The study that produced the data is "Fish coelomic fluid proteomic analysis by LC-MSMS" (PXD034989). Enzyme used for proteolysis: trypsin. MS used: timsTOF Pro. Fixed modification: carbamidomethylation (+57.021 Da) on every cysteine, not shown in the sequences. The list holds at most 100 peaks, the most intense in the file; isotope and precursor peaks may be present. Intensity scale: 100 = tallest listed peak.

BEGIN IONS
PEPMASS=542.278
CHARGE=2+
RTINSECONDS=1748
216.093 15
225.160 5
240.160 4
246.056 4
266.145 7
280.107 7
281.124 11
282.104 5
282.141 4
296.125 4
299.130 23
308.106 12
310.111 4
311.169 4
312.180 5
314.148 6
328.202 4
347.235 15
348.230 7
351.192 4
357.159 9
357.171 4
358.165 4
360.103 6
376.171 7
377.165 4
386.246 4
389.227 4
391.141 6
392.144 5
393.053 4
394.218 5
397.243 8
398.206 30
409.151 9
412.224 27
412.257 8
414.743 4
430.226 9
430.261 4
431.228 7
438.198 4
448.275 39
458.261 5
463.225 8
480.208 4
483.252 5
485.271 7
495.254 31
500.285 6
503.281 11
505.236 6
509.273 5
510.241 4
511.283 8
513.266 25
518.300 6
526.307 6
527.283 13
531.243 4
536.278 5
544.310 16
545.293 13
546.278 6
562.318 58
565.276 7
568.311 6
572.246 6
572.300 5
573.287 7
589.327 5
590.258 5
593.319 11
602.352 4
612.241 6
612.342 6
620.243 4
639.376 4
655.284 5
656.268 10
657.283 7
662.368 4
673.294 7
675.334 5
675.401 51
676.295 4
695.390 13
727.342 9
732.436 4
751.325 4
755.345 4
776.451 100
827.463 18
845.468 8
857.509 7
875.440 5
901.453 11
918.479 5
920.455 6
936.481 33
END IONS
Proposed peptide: FCTINTTVK
Reliability: confident
PTMs: only the fixed ones | Elemental formula: C47H78N12O15S | Matched intensity: 35% | Bond coverage: 5 of 8 | Precursor neutral mass: 1082.541 Da | Residues whose order the peaks leave open: T6-K9
Marked peaks: 448.275 is y4, 562.318 is y5, 675.401 is y6, 776.451 is y7, 936.481 is y8, 308.106 is b2, 409.151 is b3, 430.261 is y4-H2O, 544.310 is y5-H2O, 545.293 is y5-NH3, 391.141 is b3-H2O, 430.226 is int. TINT